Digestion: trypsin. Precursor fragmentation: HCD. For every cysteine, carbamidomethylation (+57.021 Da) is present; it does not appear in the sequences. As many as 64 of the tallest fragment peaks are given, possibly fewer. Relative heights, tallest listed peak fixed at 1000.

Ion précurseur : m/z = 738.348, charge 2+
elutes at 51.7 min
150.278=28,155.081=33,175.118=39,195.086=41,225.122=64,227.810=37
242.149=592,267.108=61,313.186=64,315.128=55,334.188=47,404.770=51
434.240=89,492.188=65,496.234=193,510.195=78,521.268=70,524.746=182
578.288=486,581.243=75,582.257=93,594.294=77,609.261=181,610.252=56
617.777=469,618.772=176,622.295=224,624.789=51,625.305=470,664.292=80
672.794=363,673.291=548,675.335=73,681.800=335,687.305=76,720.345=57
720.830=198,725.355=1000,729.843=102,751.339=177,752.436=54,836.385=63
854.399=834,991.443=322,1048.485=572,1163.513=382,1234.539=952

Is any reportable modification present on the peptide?
Negative.

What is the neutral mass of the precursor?
With 1.00728 as the proton mass, (m/z − 1.00728) × 2 = 1474.681 Da.

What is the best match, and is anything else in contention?
IQADGHEFGSTTGR (high)

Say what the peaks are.
175.118 y1
434.240 y4
521.268 y5
578.288 y6
725.355 y7
854.399 y8
991.443 y9
496.234 y9^2+
1048.485 y10
524.746 y10^2+
1163.513 y11
582.257 y11^2+
1234.539 y12
617.777 y12^2+
681.800 y13^2+
242.149 b2
313.186 b3
622.295 b6
751.339 b7
836.385 y8-18
609.261 y12-17^2+
672.794 y13-18^2+
673.291 y13-17^2+
225.122 b2-17
594.294 a6
729.843 precursor-17^2+
195.086 int GH
267.108 int HE
315.128 int QAD

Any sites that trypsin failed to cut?
No site was missed.

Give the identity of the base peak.
Ion: y7. m/z: 725.355. Corresponds to the last 7 residues (FGSTTGR), charge 1+.

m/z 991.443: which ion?
Ion y9 is the peak at m/z 991.443: the last 9 residues (HEFGSTTGR), charge 1+.

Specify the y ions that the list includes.
y1, y4, y5, y6, y7, y8, y9, y10, y11, y12 and y13.